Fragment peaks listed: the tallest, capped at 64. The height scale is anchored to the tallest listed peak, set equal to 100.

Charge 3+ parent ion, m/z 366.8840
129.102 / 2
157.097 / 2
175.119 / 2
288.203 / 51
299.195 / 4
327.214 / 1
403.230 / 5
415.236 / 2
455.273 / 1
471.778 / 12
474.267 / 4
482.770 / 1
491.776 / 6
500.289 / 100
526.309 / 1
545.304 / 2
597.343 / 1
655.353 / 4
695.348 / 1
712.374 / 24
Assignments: y1 (175.119), y2 (288.203), y3 (403.230), y4 (474.267), y5 (545.304), y7(2+) (415.236), y8(2+) (471.778), y9(2+) (500.289), b2 (157.097), y6-H2O (655.353), y9-NH3(2+) (491.776), a2 (129.102), internal-GLR (327.214), internal-GLRQ (455.273)
Call: VGLRQAADLR
Confidence in the match: 0.99
Mass error: -0.3 ppm
Explained intensity: 85%
Cleavages seen: 8 of 9
Observed mass: 1097.630 Da
Order not fixed by the main ion series: R4-Q5

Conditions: The sample: run type: standard. Fragmentation = HCD. Source: synthetic peptides.